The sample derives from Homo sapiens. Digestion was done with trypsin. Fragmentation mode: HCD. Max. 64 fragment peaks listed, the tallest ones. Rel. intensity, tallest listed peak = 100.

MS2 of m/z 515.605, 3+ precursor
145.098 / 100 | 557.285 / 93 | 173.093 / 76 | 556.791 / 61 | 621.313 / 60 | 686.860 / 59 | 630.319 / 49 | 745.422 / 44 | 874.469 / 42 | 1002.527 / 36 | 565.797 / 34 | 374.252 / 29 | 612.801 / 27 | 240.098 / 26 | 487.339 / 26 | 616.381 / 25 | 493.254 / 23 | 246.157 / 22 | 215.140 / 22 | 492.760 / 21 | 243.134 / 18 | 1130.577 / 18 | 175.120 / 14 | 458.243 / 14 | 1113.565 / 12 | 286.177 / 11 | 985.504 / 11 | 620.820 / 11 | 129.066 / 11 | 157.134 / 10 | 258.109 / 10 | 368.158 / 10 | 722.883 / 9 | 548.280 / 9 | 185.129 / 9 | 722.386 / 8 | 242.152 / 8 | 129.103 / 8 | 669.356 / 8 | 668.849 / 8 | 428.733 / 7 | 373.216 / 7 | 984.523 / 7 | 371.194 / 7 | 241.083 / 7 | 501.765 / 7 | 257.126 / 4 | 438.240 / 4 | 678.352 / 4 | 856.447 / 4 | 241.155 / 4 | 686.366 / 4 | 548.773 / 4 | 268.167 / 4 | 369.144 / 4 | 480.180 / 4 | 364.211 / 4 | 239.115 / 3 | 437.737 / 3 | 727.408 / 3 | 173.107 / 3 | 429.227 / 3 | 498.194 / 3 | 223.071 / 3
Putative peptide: TALQ[+0.9840]QQEEEIKAR
Confidence: confident
Modifications: deamidation on Q4
Chemical formula: C64H109N19O25
Monoisotopic mass: 1543.7842 Da
Cleavages seen: 12 of 12
From protein: KN motif and ankyrin repeat domain-containing protein 4 (KANK4, Q5T7N3)
Protein positions: 368-380
Organism: Homo sapiens
Measured neutral mass: 1543.793 Da
Residues the ladder does not order: none
Identified fragments: 145.098: a2, 157.134: int(AL-CO), 173.093: b2, 175.120: y1, 185.129: int(AL), 215.140: int(LQ[+0.9840]-CO), 243.134: int(LQ[+0.9840]), 246.157: y2, 257.126: int(QQ), 258.109: int(Q[+0.9840]Q), 268.167: b3-H2O, 286.177: b3, 364.211: y6-H2O^2+, 371.194: int(LQ[+0.9840]Q), 373.216: y6^2+, 374.252: y3, 428.733: y7-H2O^2+, 429.227: y7-NH3^2+, 437.737: y7^2+, 458.243: y11^3+, 487.339: y4, 492.760: y8-H2O^2+, 493.254: y8-NH3^2+, 501.765: y8^2+, 556.791: y9-H2O^2+, 557.285: y9-NH3^2+, 565.797: y9^2+, 616.381: y5, 621.313: y10-H2O^2+, 630.319: y10^2+, 678.352: y11-NH3^2+, 686.860: y11^2+, 722.386: y12^2+, 722.883: y12^2+ isotope, 727.408: y6-H2O, 745.422: y6, 874.469: y7, 984.523: y8-H2O, 985.504: y8-NH3, 1002.527: y8, 1113.565: y9-NH3, 1130.577: y9